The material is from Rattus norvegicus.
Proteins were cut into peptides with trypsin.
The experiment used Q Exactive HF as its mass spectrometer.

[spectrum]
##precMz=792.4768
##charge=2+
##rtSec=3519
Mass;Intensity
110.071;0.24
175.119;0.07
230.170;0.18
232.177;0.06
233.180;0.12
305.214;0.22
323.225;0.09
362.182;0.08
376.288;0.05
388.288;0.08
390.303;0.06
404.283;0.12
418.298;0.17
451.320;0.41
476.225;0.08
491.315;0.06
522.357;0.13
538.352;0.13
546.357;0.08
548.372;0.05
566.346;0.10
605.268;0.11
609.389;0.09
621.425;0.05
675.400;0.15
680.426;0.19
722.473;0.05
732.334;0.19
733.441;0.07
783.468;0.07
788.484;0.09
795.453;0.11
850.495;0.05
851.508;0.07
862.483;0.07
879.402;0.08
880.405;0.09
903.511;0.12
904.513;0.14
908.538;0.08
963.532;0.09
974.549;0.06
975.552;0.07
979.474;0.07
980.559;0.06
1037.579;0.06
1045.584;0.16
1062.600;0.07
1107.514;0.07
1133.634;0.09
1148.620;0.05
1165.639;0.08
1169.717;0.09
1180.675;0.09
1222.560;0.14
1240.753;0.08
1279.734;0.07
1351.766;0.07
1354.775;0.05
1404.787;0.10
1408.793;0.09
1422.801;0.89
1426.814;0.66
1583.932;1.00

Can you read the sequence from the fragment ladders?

The precursor ion (m/z 792.4768, charge 2+) has a neutral mass of 1582.939 Da.

y-ion ladder, read starting at the C-terminus, from H2O plus a proton (19.018):
y1 451.320: +432.302 = K(+304.21)
y2 522.357: +71.037 = A
y3 621.425: +99.068 = V
y4 722.473: +101.048 = T
y5 851.508: +129.035 = E
y6 980.559: +129.051 = E
y8 1180.675: +200.116 = a mass that would fit L/I + S, or T + V
Subtracting the last y ion from MH+: 403.27 = V with the terminal +304.21

b ladder as read from the N-terminus, with a proton (1.007) as the base:
b1 404.283: +403.276 = V with the terminal +304.21
b2 491.315: +87.032 = S
b4 733.441: +242.126 = a mass that would fit E + L/I
b5 862.483: +129.042 = E
b6 963.532: +101.049 = T
b7 1062.600: +99.068 = V
b8 1133.634: +71.034 = A
Step from the last b ion to MH+ less water: 432.30 = K(+304.21)

b 491.315 plus y 980.559 differs from the neutral mass plus two protons by 113.08 = L/I

matched_peptide = [TMTpro]-VSIEETVAK[TMTpro]; calculated_mass = 1582.943 Da. Telling L from I takes more than these masses.

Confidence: 99%
Fragment ions: 451.32 y(1), 305.21 cleaved tag, 522.36 y(2), 404.28 b(1), 963.53 b(6), 1133.63 b(8), 1180.68 y(8), 862.48 b(5), 851.51 y(5), 733.44 b(4), 1062.60 b(7), 783.47 precursor-H2O++, 491.32 b(2), 980.56 y(6), 722.47 y(4), 376.29 a(1), 621.43 y(3)